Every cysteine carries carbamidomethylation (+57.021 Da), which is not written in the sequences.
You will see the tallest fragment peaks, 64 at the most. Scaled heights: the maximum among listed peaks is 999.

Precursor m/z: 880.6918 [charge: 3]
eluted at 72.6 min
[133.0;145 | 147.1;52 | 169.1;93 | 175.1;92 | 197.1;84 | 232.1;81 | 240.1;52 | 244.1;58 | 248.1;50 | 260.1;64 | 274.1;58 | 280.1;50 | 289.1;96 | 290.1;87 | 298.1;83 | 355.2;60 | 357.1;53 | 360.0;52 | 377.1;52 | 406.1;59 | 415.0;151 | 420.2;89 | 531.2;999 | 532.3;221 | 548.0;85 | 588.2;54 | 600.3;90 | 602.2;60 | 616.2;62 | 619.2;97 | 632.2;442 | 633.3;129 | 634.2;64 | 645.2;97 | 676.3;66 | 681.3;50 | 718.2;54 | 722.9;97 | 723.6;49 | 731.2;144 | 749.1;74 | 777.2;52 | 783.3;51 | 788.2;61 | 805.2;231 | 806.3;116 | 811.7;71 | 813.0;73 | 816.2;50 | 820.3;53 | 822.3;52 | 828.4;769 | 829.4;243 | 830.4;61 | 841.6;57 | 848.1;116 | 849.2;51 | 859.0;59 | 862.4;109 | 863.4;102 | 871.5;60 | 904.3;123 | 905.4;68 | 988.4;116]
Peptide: CVCQAGEVSCEEQDCPVTPCVR [99%]
PTMs: only the fixed ones
Elemental formula: C102H166N32O40S5
Explained intensity: 60%
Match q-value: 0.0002
From protein: Kielin/chordin-like protein (Kcp, Q3U492)
Measured neutral mass: 2639.054 Da
Stretches of unproven order: C1-V2, Q4-A5, S9-D14, P19-C20
Ion assignments:
a1 133.0
y1 175.1
a2 232.1
b2 260.1
y2 274.1
b3 420.2
y4 531.2
y4 isotope 532.3
b5-NH3 602.2
b5 619.2
y5 632.2
y5 isotope 633.3
b6 676.3
y6 731.2
b7-NH3 788.2
b7 805.2
b7 isotope 806.3
y7 828.4
y7 isotope 829.4
b8 904.3
b8 isotope 905.4
y8 988.4

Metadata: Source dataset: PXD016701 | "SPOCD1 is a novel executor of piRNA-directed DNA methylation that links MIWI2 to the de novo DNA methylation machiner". This one is from Mus musculus. Digestion of the proteins employed trypsin. Fragmentation: HCD; instrument: Orbitrap Fusion Lumos. Fragments were measured at unit resolution, so match them within 0.5 m/z.